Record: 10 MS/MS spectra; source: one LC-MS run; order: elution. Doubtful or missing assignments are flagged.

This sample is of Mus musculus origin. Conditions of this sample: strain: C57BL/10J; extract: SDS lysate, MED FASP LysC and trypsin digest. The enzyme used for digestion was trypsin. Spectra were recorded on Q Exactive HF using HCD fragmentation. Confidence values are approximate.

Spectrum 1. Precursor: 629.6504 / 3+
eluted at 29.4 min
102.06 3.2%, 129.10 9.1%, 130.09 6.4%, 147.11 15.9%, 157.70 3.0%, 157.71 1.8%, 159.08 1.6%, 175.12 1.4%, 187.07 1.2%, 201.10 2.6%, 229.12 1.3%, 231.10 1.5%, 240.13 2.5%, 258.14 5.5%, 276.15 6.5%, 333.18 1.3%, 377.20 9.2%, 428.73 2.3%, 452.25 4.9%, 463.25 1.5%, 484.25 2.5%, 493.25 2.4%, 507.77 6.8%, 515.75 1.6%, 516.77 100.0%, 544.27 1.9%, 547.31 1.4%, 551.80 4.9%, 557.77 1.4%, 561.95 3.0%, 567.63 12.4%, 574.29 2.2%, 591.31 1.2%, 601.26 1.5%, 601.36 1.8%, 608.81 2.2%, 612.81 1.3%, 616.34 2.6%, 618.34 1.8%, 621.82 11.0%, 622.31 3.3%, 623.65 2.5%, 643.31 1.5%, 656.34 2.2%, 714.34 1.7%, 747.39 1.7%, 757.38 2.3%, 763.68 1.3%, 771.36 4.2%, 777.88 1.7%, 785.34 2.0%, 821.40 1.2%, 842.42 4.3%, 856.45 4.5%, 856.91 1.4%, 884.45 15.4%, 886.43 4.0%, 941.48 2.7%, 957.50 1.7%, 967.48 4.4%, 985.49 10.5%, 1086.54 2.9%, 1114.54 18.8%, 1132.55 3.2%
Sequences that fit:
* GEPSERESRNVLAESAR (90%)
Formula: C75H127N27O30
Matched intensity: 11%
Peak identities: immonium E = 102.06 | a2 = 159.08 | y1 = 175.12 | b2 = 187.07 | y3 = 333.18 | y10(2+) = 551.80 | y15(3+) = 567.63 | prec-H2O(3+) = 623.65 | b14(2+) = 777.88 | b7 = 785.34 | b15(2+) = 821.40 | y8-NH3 = 842.42 | b16(2+) = 856.91

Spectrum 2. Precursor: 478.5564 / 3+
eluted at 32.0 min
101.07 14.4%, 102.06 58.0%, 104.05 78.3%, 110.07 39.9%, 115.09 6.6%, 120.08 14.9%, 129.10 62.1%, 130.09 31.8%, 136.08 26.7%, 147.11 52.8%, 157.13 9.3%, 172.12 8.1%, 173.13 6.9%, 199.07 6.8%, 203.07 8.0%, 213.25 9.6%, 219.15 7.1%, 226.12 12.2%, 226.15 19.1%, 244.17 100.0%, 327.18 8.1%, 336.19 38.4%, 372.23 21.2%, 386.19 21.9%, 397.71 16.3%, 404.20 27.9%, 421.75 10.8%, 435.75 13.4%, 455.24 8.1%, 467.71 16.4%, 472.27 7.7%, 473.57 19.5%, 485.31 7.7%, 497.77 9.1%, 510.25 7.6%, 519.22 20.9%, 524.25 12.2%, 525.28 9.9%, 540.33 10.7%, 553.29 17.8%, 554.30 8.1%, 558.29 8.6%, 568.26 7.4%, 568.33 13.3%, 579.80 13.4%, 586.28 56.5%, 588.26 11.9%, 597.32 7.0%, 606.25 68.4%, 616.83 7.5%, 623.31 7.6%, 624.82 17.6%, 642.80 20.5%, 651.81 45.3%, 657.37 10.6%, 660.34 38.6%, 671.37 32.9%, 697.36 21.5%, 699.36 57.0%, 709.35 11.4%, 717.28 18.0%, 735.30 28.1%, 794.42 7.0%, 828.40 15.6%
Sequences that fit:
* MPRGGSLESDGCPK (99%)
Formula: C57H96N18O21S2
Matched intensity: 59%
Protein: Methyl-CpG-binding protein 2 (Mecp2, Q9Z2D6)
Peak identities: immonium E = 102.06 | immonium M = 104.05 | y1-H2O = 129.10 | y1-NH3 = 130.09 | y1 = 147.11 | internal-SD = 203.07 | y2-H2O = 226.15 | y2 = 244.17 | y4-H2O = 386.19 | y4 = 404.20 | internal-PRGGS = 455.24 | y5 = 519.22 | b6-H2O = 568.26 | b6 = 586.28 | y6 = 606.25 | y13-H2O(2+) = 642.80 | y13(2+) = 651.81 | a7 = 671.37 | b7 = 699.36 | y7-H2O = 717.28 | y7 = 735.30 | b8 = 828.40

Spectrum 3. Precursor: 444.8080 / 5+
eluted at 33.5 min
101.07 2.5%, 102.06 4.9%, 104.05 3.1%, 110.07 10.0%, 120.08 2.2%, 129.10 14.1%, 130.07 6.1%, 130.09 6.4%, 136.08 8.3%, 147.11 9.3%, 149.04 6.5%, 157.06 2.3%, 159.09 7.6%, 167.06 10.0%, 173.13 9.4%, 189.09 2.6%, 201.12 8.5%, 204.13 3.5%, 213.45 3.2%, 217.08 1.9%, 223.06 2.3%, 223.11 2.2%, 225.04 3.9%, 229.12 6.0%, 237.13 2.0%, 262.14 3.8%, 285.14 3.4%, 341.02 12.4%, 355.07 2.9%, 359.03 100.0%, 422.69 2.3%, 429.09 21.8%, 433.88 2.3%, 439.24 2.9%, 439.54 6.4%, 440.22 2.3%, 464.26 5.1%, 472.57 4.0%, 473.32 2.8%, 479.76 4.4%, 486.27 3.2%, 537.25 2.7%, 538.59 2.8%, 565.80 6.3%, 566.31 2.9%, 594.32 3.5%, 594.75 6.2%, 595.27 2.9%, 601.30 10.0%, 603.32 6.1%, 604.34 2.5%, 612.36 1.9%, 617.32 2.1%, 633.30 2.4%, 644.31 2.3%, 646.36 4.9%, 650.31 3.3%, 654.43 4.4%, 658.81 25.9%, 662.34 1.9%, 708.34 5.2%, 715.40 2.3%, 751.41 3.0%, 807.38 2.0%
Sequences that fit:
* VEWSSDTVDNEHMGRRSSK (90%)
Formula: C90H142N30O34S
Matched intensity: 28%
Protein: E3 ubiquitin-protein ligase PPP1R11 (Ppp1r11, Q8K1L5)
Peak identities: immonium E = 102.06 | immonium M = 104.05 | immonium H = 110.07 | y1-H2O = 129.10 | y1-NH3 = 130.09 | y1 = 147.11 | immonium W = 159.09 | a2 = 201.12 | b2 = 229.12 | y12(3+) = 472.57 | y8(2+) = 479.76 | y10(2+) = 601.30 | y11(2+) = 658.81 | y12(2+) = 708.34 | y14-H2O(2+) = 807.38

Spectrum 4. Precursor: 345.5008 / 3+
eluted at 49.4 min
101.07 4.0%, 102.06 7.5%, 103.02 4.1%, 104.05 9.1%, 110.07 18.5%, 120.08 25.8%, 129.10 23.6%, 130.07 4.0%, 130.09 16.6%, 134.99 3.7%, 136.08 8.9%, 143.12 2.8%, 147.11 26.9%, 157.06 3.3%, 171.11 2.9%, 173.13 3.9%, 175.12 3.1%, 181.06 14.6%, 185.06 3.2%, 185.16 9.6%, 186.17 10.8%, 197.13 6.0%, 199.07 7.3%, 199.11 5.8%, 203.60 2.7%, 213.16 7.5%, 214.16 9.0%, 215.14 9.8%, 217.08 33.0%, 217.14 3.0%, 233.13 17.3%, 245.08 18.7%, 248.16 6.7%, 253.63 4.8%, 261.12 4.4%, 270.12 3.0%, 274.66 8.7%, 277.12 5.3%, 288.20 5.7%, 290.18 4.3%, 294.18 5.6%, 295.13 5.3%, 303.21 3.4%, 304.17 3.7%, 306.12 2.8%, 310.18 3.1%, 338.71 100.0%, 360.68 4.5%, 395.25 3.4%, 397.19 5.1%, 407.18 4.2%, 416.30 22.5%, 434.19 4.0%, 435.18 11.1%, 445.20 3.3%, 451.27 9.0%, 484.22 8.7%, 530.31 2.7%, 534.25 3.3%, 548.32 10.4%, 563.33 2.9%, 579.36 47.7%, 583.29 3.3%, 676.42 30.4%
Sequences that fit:
* QWHVSCFK (99%)
Formula: C48H67N13O11S
Matched intensity: 24%
Protein: Actin-binding LIM protein 3 (Ablim3, Q69ZX8)
Peak identities: a1 = 101.07 | immonium H = 110.07 | immonium F = 120.08 | y1-H2O = 129.10 | y1-NH3 = 130.09 | y1 = 147.11 | y2 = 294.18 | y6(2+) = 360.68 | y3 = 397.19 | b3-H2O = 434.19 | b3-NH3 = 435.18 | y7-NH3(2+) = 445.20 | y4 = 484.22 | b4-NH3 = 534.25 | y5 = 583.29

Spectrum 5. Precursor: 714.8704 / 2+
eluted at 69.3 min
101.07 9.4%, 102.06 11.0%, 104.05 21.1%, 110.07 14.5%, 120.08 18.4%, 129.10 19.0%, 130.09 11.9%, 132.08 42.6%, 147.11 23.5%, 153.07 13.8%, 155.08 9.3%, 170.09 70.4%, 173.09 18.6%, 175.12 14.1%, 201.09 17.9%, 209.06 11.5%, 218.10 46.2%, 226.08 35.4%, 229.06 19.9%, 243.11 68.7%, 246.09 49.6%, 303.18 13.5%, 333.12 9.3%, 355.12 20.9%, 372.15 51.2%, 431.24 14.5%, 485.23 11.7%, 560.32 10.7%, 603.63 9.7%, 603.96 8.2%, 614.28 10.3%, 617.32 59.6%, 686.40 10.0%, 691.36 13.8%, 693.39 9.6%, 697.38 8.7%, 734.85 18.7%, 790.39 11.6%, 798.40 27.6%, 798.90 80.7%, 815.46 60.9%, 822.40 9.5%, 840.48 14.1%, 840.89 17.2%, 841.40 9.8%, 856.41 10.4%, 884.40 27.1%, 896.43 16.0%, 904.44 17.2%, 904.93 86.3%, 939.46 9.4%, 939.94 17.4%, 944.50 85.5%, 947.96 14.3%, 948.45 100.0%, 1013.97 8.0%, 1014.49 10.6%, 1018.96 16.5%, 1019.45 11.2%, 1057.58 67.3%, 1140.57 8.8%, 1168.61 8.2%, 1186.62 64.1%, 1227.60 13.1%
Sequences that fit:
* NQELEVVWQQR (90%)
Formula: C62H97N19O20
Matched intensity: 37%
Protein: Dynactin subunit 1 (Dctn1, Q3T9V8)
Peak identities: immonium Q = 101.07 | immonium E = 102.06 | y1 = 175.12 | b2-NH3 = 226.08 | b2 = 243.11 | y2 = 303.18 | b3-NH3 = 355.12 | b3 = 372.15 | y3 = 431.24 | b4 = 485.23 | b5 = 614.28 | y4 = 617.32 | y6 = 815.46 | y7 = 944.50 | y8 = 1057.58 | y9-H2O = 1168.61 | y9 = 1186.62
Further peaks fit a co-eluting peptide: NMSPDLRQDFNMMEQRK [z=3] - y1 = 147.11 | b2 = 246.09 | b3 = 333.12 | y4 = 560.32 | y5 = 691.36 | y6 = 822.40

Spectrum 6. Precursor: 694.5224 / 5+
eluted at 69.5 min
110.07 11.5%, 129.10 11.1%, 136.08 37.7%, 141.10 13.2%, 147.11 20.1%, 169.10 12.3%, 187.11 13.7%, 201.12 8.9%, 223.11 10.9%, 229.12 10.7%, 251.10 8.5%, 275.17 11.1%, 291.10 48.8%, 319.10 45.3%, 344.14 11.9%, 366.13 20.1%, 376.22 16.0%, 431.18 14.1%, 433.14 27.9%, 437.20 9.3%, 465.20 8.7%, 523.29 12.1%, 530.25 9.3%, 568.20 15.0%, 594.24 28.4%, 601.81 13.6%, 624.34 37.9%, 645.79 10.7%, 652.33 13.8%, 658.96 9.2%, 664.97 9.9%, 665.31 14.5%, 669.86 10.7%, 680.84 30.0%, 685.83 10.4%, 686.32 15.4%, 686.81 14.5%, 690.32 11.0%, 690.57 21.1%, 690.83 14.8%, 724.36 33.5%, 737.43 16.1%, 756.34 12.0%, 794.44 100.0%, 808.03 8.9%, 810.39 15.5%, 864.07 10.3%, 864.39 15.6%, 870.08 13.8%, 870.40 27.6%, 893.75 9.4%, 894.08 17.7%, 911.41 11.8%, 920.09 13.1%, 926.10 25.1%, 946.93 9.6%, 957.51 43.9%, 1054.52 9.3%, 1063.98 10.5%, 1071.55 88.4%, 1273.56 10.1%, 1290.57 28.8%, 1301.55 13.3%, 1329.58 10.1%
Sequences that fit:
* YSDVEVPASVTGHSFASDGDSGTCSPLRHSFQK (99%)
Formula: C148H222N42O53S
Matched intensity: 33%
Protein: Alpha-adducin (Add1, Q9QYC0)
Peak identities: immonium H = 110.07 | y1-H2O = 129.10 | immonium Y = 136.08 | y1 = 147.11 | a2 = 223.11 | b2 = 251.10 | y2 = 275.17 | internal-DVE = 344.14 | b3 = 366.13 | internal-SDVE = 431.18 | a4 = 437.20 | b4 = 465.20 | b5 = 594.24 | y10(2+) = 601.81 | y11(2+) = 652.33 | y12(2+) = 680.84 | y13(2+) = 724.36 | y23(3+) = 808.03 | y15(2+) = 810.39 | y26(3+) = 893.75 | y26(3+) M+1 = 894.08 | y17(2+) = 911.41 | y27(3+) = 926.10 | y18(2+) = 946.93 | y20(2+) = 1063.98

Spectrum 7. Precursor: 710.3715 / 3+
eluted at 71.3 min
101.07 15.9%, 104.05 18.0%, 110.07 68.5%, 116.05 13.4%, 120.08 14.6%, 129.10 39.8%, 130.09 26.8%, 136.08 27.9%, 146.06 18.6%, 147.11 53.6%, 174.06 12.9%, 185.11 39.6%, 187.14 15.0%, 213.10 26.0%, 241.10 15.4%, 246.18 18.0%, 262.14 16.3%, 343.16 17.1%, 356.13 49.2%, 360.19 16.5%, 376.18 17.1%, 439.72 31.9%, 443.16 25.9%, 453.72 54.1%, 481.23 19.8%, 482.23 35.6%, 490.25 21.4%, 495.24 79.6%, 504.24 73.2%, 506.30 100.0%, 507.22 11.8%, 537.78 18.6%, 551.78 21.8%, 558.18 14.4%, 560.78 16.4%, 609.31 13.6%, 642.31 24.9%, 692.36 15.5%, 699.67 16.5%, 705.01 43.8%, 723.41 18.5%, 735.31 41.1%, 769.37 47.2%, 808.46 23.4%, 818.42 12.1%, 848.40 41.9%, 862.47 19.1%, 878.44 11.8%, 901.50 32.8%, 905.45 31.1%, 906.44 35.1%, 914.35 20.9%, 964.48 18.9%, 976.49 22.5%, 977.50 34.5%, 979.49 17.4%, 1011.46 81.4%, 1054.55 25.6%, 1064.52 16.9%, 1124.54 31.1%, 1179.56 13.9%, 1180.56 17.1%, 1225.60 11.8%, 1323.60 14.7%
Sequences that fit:
* ERLGLIQEDVASSCIPRDK (90%)
Formula: C89H153N27O31S
Matched intensity: 13%
Protein: Serine/arginine repetitive matrix protein 2 (Srrm2, Q8BTI8)
Peak identities: immonium Q = 101.07 | y1-H2O = 129.10 | y1-NH3 = 130.09 | y1 = 147.11 | y2 = 262.14 | y7 = 818.42 | y8 = 905.45 | y9 = 976.49 | b9 = 1054.55

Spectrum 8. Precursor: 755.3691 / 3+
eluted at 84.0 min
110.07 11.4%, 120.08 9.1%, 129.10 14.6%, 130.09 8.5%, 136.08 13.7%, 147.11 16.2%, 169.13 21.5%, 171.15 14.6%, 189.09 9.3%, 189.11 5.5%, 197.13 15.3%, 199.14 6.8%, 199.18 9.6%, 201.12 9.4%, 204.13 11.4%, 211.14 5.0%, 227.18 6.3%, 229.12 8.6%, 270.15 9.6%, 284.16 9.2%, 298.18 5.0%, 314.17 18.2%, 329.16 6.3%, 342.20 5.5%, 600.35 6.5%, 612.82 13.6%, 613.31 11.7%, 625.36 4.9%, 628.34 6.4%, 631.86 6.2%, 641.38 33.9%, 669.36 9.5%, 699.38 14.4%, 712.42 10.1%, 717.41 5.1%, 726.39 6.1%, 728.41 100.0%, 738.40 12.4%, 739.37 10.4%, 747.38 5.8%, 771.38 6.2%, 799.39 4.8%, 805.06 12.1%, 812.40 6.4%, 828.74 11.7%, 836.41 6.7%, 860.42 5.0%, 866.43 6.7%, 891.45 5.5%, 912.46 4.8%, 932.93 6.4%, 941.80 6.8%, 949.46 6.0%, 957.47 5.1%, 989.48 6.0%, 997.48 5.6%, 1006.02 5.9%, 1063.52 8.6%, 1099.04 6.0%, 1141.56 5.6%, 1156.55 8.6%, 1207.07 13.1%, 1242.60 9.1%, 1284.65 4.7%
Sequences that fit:
* SSLLGFHTHADYVLEMNMAK (60%)
Peak identities: immonium H = 110.07 | immonium F = 120.08 | y1-H2O = 129.10 | y1-NH3 = 130.09 | immonium Y = 136.08 | y1 = 147.11 | y2-NH3 = 201.12 | b3-H2O = 270.15 | y7 = 836.41 | b17-H2O(2+) = 949.46

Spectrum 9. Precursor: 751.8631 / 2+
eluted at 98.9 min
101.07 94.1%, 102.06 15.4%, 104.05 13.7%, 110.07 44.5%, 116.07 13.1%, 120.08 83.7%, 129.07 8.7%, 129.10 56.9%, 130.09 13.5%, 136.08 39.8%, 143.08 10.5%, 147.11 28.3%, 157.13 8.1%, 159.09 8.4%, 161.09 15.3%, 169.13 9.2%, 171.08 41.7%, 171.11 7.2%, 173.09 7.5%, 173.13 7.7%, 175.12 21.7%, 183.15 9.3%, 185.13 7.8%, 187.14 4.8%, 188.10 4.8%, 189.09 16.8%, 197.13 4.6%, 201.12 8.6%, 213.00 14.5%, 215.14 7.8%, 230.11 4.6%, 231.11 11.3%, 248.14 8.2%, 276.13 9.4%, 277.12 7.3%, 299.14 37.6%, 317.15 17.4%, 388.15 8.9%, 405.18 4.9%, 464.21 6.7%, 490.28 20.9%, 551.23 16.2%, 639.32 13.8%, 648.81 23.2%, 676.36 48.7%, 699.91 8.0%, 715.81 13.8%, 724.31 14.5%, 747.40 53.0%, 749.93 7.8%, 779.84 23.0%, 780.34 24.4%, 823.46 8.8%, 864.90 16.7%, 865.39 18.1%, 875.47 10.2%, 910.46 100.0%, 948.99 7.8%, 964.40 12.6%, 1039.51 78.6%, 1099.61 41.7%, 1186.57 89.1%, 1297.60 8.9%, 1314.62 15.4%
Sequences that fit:
* STQFEYAWCLVR (99%)
Formula: C69H99N17O19S
Matched intensity: 61%
Protein: Mitochondrial fission 1 protein (Fis1, Q9CQ92)
Peak identities: immonium Q = 101.07 | immonium E = 102.06 | immonium F = 120.08 | immonium Y = 136.08 | immonium W = 159.09 | a2 = 161.09 | b2-H2O = 171.08 | y1 = 175.12 | b2 = 189.09 | internal-TQ = 230.11 | internal-QF-CO = 248.14 | internal-QF = 276.13 | internal-FE = 277.12 | b3-H2O = 299.14 | b3 = 317.15 | internal-QFE = 405.18 | b4 = 464.21 | y4 = 490.28 | y10-H2O(2+) = 648.81 | y5 = 676.36 | y6 = 747.40 | y7 = 910.46 | y8 = 1039.51 | y9 = 1186.57 | y10-NH3 = 1297.60 | y10 = 1314.62

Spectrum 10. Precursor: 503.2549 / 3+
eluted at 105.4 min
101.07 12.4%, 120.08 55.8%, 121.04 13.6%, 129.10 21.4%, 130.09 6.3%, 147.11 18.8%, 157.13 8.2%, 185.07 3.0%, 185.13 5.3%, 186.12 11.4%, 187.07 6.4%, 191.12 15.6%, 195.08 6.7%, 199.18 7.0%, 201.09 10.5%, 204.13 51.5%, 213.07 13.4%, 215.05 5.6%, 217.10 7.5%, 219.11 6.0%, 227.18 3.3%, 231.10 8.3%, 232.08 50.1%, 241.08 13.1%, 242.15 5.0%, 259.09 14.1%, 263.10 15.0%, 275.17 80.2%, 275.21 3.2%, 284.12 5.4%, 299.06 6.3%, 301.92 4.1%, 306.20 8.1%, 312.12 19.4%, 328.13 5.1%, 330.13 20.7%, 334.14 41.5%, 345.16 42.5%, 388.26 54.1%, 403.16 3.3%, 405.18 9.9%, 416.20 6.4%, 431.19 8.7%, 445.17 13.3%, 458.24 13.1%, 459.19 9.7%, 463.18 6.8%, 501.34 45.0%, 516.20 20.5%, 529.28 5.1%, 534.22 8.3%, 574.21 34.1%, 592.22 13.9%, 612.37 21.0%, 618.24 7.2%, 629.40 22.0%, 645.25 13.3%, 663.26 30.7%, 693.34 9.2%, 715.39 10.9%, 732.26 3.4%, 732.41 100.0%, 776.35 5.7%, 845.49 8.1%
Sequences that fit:
* EEAFDAICQLIAGK (99%)
Formula: C66H106N16O22S
Matched intensity: 87%
Protein: Tubulin polymerization-promoting protein family member 3 (Tppp3, Q9CRB6)
Peak identities: immonium Q = 101.07 | immonium F = 120.08 | y1-H2O = 129.10 | y1-NH3 = 130.09 | y1 = 147.11 | internal-AI-CO = 157.13 | internal-AI = 185.13 | y2-H2O = 186.12 | internal-DA = 187.07 | internal-AF-CO = 191.12 | internal-LI-CO = 199.18 | internal-EA = 201.09 | y2 = 204.13 | internal-IC = 217.10 | internal-AF = 219.11 | internal-LI = 227.18 | a2 = 231.10 | internal-CQ = 232.08 | b2-H2O = 241.08 | internal-QL = 242.15 | b2 = 259.09 | internal-FD = 263.10 | y3 = 275.17 | b3-H2O = 312.12 | b3 = 330.13 | internal-AFD = 334.14 | internal-ICQ = 345.16 | y4 = 388.26 | internal-DAIC = 403.16 | internal-AFDA = 405.18 | internal-AICQ = 416.20 | internal-ICQL = 458.24 | b4-H2O = 459.19 | internal-EAFD = 463.18 | y5 = 501.34 | b5-H2O = 574.21 | b5 = 592.22 | y6-NH3 = 612.37 | y6 = 629.40 | b6-H2O = 645.25 | b6 = 663.26 | y7-NH3 = 715.39 | y7 = 732.41 | b7 = 776.35 | y8 = 845.49